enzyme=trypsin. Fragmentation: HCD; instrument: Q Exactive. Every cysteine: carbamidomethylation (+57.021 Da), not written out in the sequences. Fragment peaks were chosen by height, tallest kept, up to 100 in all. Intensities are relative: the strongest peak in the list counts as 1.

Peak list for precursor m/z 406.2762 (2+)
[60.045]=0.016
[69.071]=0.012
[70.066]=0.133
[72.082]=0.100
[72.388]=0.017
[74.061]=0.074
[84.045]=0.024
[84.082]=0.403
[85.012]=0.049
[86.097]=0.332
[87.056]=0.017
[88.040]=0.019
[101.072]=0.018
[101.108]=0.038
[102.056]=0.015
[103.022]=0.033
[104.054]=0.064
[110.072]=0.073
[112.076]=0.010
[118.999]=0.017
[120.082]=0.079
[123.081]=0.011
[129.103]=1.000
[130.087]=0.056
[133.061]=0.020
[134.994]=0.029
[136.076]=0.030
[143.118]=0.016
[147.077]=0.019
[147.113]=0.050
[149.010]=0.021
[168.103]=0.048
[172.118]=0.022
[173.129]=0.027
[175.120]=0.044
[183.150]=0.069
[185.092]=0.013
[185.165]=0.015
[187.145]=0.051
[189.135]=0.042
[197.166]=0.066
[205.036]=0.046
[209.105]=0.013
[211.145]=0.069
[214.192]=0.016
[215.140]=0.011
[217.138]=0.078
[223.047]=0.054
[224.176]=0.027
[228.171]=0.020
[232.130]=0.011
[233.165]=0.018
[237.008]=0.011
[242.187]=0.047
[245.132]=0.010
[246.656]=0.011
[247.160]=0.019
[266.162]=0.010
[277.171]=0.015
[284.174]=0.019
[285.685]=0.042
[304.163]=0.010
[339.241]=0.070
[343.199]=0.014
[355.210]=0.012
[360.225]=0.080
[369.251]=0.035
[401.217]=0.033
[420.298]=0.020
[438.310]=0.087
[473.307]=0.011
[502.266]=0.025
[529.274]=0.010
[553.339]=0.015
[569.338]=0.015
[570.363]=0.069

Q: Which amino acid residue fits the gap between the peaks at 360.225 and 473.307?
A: gap=113.082; residue=leucine or isoleucine (L/I); residue mass=113.084

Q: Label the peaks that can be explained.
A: 133.061 [y1] | 232.130 [y2] | 360.225 [y3] | 473.307 [y4] | 570.363 [y5] | 285.685 [y5(2+)] | 242.187 [b2] | 339.241 [b3] | 343.199 [y3-NH3] | 553.339 [y5-NH3] | 277.171 [y5-NH3(2+)] | 224.176 [b2-H2O] | 101.108 [a1] | 214.192 [a2] | 438.310 [int. PIKV] | 70.066 [P immonium] | 72.082 [V immonium] | 84.082 [K-NH3 immonium] | 86.097 [L/I immonium] | 87.056 [N immonium]

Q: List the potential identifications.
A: KIPIKVN (highly likely, 95%)

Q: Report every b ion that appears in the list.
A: b2 and b3.